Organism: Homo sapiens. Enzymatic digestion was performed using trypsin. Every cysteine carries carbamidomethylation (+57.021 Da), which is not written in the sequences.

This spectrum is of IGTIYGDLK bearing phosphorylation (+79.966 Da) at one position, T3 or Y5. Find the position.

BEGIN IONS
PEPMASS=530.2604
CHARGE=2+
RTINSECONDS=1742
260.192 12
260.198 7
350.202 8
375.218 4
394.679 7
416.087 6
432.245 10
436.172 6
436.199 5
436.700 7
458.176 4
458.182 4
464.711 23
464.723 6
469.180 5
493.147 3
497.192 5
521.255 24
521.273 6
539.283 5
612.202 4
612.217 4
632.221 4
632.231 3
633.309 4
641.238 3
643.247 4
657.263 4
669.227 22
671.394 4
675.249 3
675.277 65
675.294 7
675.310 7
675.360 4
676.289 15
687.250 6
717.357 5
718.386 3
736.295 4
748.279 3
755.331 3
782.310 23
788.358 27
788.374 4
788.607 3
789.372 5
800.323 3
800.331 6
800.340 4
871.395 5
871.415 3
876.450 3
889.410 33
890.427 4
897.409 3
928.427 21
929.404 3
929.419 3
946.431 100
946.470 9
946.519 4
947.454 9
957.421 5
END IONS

Y5 is the site: IGTIY(ph)GDLK. It is Y5, and not T3, that fits y6(2+) at 394.679, y5 at 675.277 and y6 at 788.358.

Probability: 99%
Interpreted peaks:
ion	m/z
y2	260.198
y3	375.218
y4	432.245
y5	675.277
y6	788.358
y6(2+)	394.679
y7	889.410
y8	946.431
b7	800.323
y5-H2O	657.263
y7-H2O	871.395
y7-H2O(2+)	436.199
y7-NH3(2+)	436.700
y8-H2O	928.427
y8-NH3	929.404
y8-H2O(2+)	464.711
b7-H2O	782.310
p-H2O(2+)	521.255
int Y(ph)GD	416.087